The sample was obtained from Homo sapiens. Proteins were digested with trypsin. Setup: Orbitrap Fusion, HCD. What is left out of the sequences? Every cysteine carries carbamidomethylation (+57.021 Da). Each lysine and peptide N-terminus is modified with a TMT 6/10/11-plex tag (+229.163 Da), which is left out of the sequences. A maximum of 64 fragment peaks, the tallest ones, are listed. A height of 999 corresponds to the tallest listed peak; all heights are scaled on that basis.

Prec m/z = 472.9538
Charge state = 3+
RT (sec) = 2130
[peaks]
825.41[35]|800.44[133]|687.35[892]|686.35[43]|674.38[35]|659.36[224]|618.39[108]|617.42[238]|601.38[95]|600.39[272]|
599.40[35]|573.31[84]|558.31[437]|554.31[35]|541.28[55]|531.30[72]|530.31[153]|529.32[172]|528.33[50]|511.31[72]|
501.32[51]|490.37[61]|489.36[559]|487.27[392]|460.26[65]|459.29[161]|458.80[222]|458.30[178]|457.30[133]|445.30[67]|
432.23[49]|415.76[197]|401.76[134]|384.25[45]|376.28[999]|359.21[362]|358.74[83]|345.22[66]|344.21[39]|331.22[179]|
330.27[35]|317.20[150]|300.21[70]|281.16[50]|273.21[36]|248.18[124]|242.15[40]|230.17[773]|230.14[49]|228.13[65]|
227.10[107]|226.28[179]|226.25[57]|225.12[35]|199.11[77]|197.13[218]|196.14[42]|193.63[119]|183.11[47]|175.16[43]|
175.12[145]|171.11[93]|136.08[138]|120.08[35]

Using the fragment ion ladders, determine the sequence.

Taking the precursor at m/z 472.9538 with its charge of 3+, we get a neutral mass of 1415.840 Da.

y fragments, read from the C-terminus, starting with one water and one proton (19.018):
y1 376.28: +357.26 = K(+229.16)
y2 489.36: +113.08 = L/I
y3 617.42: +128.06 = Q
Between the last y ion and the whole peptide (MH+): 799.43 = an open gap

With a proton (1.007) as the starting point, the b ladder from the N-terminus reads:
b1 359.21: +358.20 = E with the terminal +229.16
b2 487.27: +128.06 = Q
b3 558.31: +71.04 = A
b4 687.35: +129.04 = E
b5 800.44: +113.09 = L/I
What is left from the last b ion to MH+ less water: 598.40 = an open gap

EQAEIQIK, calculated mass 1415.839 Da, is the peptide that was matched. The mass differences alone cannot distinguish L from I.

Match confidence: 99%
Peak annotations: 376.28: y1+ | 489.36: y2+ | 617.42: y3+ | 359.21: b1+ | 487.27: b2+ | 558.31: b3+ | 687.35: b4+ | 800.44: b5+ | 600.39: y3-NH3+ | 541.28: b3-NH3+ | 331.22: a1+ | 530.31: a3+ | 659.36: a4+ | 242.15: IQ internal | 230.17: whole tag